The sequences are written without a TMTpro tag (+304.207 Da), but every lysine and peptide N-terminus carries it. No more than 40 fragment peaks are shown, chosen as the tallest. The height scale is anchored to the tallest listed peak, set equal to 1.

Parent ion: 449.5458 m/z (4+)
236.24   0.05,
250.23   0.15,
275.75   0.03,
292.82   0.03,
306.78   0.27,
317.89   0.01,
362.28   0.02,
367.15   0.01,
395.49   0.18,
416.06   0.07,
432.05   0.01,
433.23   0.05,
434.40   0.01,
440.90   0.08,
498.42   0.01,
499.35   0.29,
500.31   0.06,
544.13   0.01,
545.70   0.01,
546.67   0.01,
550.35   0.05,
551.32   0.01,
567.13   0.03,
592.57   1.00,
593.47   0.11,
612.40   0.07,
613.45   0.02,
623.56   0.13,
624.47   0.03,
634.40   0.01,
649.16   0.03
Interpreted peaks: y2 +VK 550.35, y2(2+) 275.75, y8(2+) 592.57, y8(3+) 395.49, y9(2+) +L 649.16, b1 +G 362.28, b2 +H 499.35, b2(2+) 250.23, b3 +L 612.40, b3(2+) 306.78, b8(2+) 567.13, b9(2+) +I 623.56, b2 M+1 500.31, y2 M+1 551.32, b3 M+1 613.45
Peptide call: GHLPARPVIVK
P(correct): 0.95
Modifications: only the fixed ones; Mass error: +2.9 ppm; Intensity explained: 81%; From protein: Large ribosomal subunit protein uL15 (RpL27A, P41092); Protein positions: 116-126; Species: Drosophila melanogaster

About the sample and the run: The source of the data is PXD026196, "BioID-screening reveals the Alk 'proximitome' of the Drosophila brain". This sample is of Drosophila melanogaster origin. Experimental condition: material: larval brain; extract: streptavidin pull-down of biotinylated proteins. enzyme=trypsin. Instrument: Orbitrap Fusion Lumos; fragmentation: CID. Expect fragment mass errors of up to 0.5 m/z.